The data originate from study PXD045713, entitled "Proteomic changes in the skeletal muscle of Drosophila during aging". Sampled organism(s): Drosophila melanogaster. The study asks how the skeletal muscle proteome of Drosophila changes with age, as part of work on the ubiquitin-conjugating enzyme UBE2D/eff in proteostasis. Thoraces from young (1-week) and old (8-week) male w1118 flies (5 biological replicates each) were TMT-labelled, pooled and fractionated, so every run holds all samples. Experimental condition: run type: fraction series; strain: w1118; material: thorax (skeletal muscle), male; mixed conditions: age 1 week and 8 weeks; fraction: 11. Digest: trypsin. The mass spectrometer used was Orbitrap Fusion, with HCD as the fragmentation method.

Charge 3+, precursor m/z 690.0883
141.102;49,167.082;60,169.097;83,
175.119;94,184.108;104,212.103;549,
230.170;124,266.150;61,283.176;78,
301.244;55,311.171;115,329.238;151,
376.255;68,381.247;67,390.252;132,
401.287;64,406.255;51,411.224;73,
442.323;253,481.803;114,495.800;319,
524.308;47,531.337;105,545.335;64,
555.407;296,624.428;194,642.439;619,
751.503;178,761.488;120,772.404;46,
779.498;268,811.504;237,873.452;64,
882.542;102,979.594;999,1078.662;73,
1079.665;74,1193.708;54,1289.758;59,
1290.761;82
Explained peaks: y1 +R (175.12), y3 +LL (401.29), y7 (811.50), y7++ (406.26), y8 +A (882.54), y9 +P (979.59), y10 +V (1078.66), y12 +PN (1289.76), b1 +(tmt)-V (329.24), b2 +L (442.32), b3 +I (555.41), b4 +S (642.44), b5 +H (779.50), b5++ (390.25), b7++ +PN (495.80), b8++ +V (545.34), b4-H2O (624.43), b5-H2O (761.49), b5-H2O++ (381.25), a1 (301.24), a5 (751.50), int(PA-CO) (141.10), int(PA) (169.10), int(PN-CO) (184.11), int(PN) (212.10), int(PAP) (266.15), int(PNV) (311.17), int(PALE) (411.22), int(PALEL) (524.31), whole tag (230.17), y10 iso1 (1079.67), y12 iso1 (1290.76)
ID: (tmt)-VLISHPNVPAPALELLR (confidence 99%)
Precursor error: +1.1 ppm | Share of listed intensity explained: 91% | Precursor neutral mass: 2067.243 Da